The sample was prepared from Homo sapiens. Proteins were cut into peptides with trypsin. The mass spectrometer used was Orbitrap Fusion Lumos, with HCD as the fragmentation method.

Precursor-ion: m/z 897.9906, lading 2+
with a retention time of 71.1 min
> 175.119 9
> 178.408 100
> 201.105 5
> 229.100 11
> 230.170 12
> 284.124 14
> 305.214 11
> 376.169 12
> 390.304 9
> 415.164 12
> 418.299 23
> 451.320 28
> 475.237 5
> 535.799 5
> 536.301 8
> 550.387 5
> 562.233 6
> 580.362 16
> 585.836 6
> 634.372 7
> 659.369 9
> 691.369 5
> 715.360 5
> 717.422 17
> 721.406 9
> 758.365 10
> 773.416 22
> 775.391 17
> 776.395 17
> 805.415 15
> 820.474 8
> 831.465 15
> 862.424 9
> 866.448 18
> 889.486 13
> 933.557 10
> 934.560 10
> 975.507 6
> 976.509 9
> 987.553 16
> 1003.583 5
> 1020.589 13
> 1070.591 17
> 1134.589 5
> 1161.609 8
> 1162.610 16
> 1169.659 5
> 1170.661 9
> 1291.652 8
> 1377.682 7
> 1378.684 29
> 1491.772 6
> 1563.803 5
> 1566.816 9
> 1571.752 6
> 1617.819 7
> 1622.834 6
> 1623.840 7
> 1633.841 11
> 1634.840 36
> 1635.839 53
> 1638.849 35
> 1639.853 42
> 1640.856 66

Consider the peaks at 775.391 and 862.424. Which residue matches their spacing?
The residue matching the gap of 87.033 is serine (S), residue mass 87.032.

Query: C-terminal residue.
Arginine (R).

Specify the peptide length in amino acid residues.
Residue count: 13.

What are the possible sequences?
{"(+304.21)-LSESVLSPPC(+57.02)FVR": "99%"}

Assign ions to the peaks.
  175.119 y1
  305.214 tag ion
  390.304 a1
  418.299 b1
  634.372 b3
  721.406 b4
  758.365 y6-17
  775.391 y6
  820.474 b5
  862.424 y7
  933.557 b6
  934.560 b6 isotope
  975.507 y8
  1020.589 b7
  1161.609 y10
  1377.682 y12